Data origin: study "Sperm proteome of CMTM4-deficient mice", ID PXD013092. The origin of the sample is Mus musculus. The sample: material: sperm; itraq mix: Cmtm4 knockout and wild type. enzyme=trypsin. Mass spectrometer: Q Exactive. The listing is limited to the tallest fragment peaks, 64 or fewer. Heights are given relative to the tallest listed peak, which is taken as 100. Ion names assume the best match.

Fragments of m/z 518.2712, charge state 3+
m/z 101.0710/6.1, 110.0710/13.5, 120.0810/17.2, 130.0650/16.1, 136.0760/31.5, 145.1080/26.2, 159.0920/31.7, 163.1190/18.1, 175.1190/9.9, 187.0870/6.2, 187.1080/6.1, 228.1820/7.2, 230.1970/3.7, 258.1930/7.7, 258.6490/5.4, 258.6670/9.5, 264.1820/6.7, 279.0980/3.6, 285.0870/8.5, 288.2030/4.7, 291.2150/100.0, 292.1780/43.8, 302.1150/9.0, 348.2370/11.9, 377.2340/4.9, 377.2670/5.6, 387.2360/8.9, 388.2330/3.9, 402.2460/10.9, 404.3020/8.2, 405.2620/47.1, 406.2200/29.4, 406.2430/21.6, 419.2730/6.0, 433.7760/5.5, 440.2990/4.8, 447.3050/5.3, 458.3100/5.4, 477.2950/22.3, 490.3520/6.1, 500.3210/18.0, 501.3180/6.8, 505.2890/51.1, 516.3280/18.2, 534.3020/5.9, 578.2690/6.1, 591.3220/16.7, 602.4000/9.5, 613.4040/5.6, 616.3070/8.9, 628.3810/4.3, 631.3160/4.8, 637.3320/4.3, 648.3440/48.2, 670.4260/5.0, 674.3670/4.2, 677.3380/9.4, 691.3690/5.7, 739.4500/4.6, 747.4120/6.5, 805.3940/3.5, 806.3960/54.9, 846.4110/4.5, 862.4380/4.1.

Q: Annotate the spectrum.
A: 291.2150 -> y1 +K[iTRAQ4plex], 406.2430 -> y2 +D, 534.3020 -> y3 +Q, 591.3220 -> y4 +G, 648.3440 -> y5 +G, 747.4120 -> y6 +V, 862.4380 -> y7 +D, 631.3160 -> y10^2 +NVW, 292.1780 -> b1 +[iTRAQ4plex]-F, 406.2200 -> b2 +N, 505.2890 -> b3 +V, 691.3690 -> b4 +W, 806.3960 -> b5 +D, 388.2330 -> y2-H2O, 258.6490 -> y3-H2O^2, 264.1820 -> a1, 477.2950 -> a3, 302.1150 -> int. WD, 101.0710 -> immonium Q, 120.0810 -> immonium F, 159.0920 -> immonium W, 145.1080 -> intact tag

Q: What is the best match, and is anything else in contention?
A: [iTRAQ4plex]-FNVWDVGGQDK[iTRAQ4plex], probability 0.99

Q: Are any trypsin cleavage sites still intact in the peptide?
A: Zero missed sites.

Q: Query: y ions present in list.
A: y1, y2, y3, y4, y5, y6, y7 and y10.

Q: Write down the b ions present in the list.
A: b1, b2, b3, b4 and b5.

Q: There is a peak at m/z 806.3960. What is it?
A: m/z 806.3960, ion b5, the first 5 residues (FNVWD), charge 1+.